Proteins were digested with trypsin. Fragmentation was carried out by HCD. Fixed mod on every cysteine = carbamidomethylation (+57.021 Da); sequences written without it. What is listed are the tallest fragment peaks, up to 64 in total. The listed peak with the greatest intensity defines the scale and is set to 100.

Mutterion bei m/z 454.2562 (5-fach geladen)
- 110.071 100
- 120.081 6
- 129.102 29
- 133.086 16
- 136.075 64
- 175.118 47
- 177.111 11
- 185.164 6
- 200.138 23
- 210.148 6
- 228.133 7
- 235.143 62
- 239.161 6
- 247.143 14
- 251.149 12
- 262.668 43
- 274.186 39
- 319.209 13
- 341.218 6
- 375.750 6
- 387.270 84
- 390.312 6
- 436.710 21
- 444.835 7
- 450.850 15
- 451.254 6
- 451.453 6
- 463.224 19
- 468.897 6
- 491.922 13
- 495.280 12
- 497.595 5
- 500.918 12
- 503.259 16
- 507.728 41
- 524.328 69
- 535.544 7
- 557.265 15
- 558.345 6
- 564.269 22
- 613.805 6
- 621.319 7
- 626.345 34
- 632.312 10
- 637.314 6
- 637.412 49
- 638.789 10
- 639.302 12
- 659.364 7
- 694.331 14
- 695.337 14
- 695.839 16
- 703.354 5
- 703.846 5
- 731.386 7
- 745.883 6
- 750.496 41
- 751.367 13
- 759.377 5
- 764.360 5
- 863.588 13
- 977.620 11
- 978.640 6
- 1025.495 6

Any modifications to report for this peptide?
No reportable modification.

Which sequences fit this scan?
KYVFDRVNMHNLLIHLVR
Conf.: secure

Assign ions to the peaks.
175.118: y1
274.186: y2
387.270: y3
524.328: y4
262.668: y4^2
637.412: y5
319.209: y5^2
750.496: y6
375.750: y6^2
977.620: y8
626.345: y15^3
659.364: y16^3
468.897: b11^3
759.377: b12^2
503.259: b8-NH3^2
637.314: b10-NH3^2
694.331: b11-NH3^2
450.850: prec-NH3^5
200.138: int(NL-CO)
228.133: int(NL)
247.143: int(VF)
251.149: int(IH)
341.218: int(NLL)
110.071: imm H
120.081: imm F
136.075: imm Y